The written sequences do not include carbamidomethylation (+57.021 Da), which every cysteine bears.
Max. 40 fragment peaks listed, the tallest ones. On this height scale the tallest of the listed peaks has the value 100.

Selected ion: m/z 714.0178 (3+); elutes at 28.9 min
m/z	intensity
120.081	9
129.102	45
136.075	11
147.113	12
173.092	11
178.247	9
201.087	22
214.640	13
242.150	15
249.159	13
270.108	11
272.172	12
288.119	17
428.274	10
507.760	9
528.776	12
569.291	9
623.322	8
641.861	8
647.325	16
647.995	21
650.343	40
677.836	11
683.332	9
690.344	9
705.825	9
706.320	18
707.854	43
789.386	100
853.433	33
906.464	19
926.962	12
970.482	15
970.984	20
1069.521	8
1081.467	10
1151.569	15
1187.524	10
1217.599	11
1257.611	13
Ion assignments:
- 272.17: y2
- 428.27: y3
- 214.64: y3++
- 507.76: y9++
- 650.34: y12++
- 707.85: y13++
- 789.39: y14++
- 853.43: y15++
- 926.96: y16++
- 970.48: y17++
- 647.33: y17+++
- 201.09: b2
- 288.12: b3
- 270.11: b3-H2O
- 173.09: a2
- 120.08: F immonium
- 136.08: Y immonium
- 970.98: y17++ isotope
First choice: AESFKYN[Deamidated]SVVSGAQQDRPR
Reliability: 0.98
Error: -1.4 ppm; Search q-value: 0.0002; Precursor neutral mass: 2139.032 Da; Residues the ladder does not order: A1-E2, S8-V10, S11-D16, P18-R19

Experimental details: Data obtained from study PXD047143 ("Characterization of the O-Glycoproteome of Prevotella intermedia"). The sample was sourced from Prevotella intermedia ATCC 25611 = DSM 20706. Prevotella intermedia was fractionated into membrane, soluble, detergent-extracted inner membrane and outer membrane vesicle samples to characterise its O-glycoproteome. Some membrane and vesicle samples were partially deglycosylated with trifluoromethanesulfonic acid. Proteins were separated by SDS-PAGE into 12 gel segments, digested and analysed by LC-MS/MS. Conditions of this sample: strain: ATCC 25611. The protein sample was treated with trypsin for digestion. The spectra were recorded on Orbitrap Fusion Lumos.